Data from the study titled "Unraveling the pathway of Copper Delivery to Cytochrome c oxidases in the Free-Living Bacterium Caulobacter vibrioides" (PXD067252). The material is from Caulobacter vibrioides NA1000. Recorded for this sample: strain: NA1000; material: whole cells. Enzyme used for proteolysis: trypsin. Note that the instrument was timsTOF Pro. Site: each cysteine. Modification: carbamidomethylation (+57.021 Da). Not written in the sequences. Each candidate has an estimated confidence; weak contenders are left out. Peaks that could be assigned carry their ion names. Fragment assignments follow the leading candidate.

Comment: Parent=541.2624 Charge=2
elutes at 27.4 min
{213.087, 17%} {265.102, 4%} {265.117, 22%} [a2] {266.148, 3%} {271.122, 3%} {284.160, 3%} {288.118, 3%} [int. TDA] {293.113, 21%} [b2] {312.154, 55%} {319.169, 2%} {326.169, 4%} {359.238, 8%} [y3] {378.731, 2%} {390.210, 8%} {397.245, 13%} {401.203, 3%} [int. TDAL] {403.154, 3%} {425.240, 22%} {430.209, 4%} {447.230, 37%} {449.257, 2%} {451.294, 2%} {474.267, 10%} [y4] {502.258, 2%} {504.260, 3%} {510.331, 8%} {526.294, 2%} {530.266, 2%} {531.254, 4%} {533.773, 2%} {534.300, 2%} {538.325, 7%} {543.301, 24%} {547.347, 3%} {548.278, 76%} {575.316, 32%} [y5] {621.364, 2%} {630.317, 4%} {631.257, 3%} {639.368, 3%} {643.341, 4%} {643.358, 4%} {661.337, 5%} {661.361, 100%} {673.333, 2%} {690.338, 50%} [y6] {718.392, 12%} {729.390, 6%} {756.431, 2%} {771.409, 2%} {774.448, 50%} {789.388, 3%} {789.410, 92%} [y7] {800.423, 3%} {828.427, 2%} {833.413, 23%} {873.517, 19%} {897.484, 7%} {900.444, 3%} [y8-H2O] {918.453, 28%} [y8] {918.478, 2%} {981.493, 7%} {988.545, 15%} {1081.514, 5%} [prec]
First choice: YEVDTDALR (confident, 99%)
Elemental formula: C46H72N12O18
Precursor mass error: +1.4 ppm
Bonds covered: 6 of 8
Protein match: Protein translocase subunit SecD (secD, A0A0H3C9Q4)
Location: 59-67
Protein's organism: Caulobacter vibrioides
Observed mass: 1080.510 Da
Specificity: one end was not made by the enzyme
Order not shown by the fragments: A7-R9